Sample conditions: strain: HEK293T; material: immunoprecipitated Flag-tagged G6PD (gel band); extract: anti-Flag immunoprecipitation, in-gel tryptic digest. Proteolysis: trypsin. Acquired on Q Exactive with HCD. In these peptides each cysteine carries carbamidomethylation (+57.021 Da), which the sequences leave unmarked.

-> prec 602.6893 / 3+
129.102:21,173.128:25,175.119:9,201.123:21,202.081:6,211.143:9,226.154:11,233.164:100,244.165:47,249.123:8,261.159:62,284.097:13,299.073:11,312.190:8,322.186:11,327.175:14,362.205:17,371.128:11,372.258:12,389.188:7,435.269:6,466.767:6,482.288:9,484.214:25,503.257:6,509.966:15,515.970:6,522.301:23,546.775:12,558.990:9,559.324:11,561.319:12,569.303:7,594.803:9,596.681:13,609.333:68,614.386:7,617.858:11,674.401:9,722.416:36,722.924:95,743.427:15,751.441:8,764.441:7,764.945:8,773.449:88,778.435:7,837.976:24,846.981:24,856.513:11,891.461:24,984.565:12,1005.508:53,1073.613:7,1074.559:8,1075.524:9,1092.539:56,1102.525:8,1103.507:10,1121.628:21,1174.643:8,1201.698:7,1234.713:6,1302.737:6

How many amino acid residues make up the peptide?
The peptide is 15 residues long.

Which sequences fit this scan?
  IFTPLLHQIELEKPK [confident]

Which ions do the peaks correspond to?
244.17 [y2], 372.26 [y3], 614.39 [y5], 743.43 [y6], 856.51 [y7], 984.57 [y8], 1121.63 [y9], 561.32 [y9^2+], 1234.71 [y10], 617.86 [y10^2+], 674.40 [y11^2+], 722.92 [y12^2+], 482.29 [y12^3+], 773.45 [y13^2+], 515.97 [y13^3+], 846.98 [y14^2+], 261.16 [b2], 362.21 [b3], 129.10 [y1-H2O], 226.15 [y2-H2O], 764.44 [y13-H2O^2+], 764.95 [y13-NH3^2+], 837.98 [y14-H2O^2+], 466.77 [b8-H2O^2+], 1174.64 [b10-H2O], 233.16 [a2], 596.68 [precursor-H2O^3+], 211.14 [int(PL)], 249.12 [int(FT)], 312.19 [int(TPL)]